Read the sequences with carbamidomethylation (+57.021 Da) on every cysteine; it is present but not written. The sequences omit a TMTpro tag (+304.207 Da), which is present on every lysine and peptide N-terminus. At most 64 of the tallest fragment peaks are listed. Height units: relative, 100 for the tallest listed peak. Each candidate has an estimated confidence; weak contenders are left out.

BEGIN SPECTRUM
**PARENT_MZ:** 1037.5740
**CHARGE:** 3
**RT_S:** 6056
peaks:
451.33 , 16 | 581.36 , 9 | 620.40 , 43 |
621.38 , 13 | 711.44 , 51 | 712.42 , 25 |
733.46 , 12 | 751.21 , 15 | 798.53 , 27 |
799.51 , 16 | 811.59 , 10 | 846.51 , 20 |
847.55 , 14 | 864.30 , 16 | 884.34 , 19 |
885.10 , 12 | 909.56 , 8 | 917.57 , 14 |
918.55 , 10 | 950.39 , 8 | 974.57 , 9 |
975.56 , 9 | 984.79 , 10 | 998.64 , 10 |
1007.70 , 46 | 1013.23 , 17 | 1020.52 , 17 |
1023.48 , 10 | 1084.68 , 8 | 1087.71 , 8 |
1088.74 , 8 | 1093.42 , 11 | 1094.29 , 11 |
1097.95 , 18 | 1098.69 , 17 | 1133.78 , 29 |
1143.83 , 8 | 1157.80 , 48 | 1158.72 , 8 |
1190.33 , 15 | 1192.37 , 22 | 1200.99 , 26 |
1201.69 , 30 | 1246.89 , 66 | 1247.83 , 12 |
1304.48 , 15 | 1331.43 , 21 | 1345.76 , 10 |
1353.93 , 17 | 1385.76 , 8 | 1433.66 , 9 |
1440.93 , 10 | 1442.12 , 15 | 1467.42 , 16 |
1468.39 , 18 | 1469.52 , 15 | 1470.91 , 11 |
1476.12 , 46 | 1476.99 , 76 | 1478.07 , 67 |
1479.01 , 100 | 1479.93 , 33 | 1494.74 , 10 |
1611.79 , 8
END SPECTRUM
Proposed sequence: TVDLLAGLGAERPETANTAQSPYK 0.99
Modifications: only the fixed ones
Chemical formula: C124[13C]14H226N32[15N]4O44
Precursor error: +3.1 ppm
Matched intensity: 29%
Bonds covered: 15 of 23
Neutral mass: 3109.700 Da
Order not shown by the fragments: T1-D3, G9-E11, P13-E14, T15-A16, T18-A19, P22-Y23
Peak annotations:
m/z 451.33: y1
m/z 620.40: b3
m/z 621.38: b3 13C
m/z 711.44: y3
m/z 712.42: y3 13C
m/z 733.46: b4
m/z 751.21: b12^2
m/z 798.53: y4
m/z 846.51: b5
m/z 864.30: b14^2
m/z 884.34: y13^2
m/z 909.56: y5-NH3
m/z 917.57: b6
m/z 918.55: b6 13C
m/z 950.39: b16^2
m/z 974.57: b7
m/z 1087.71: b8
m/z 1093.42: b19^2
m/z 1097.95: y18^2
m/z 1098.69: y7
m/z 1200.99: b21^2

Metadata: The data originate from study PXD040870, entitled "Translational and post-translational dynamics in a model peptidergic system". The specimen is from Rattus norvegicus. Recorded for this sample: strain: Sprague Dawley; material: supraoptic nucleus (neuronal cell bodies); group: treatments mixed within TMT plex: control and 48 h water deprivation; fraction: 12. Proteolytic enzyme: trypsin. Instrument used: Orbitrap Fusion Lumos. Fragmentation used: CID. Fragment masses are of low resolution, good to about 0.5 m/z.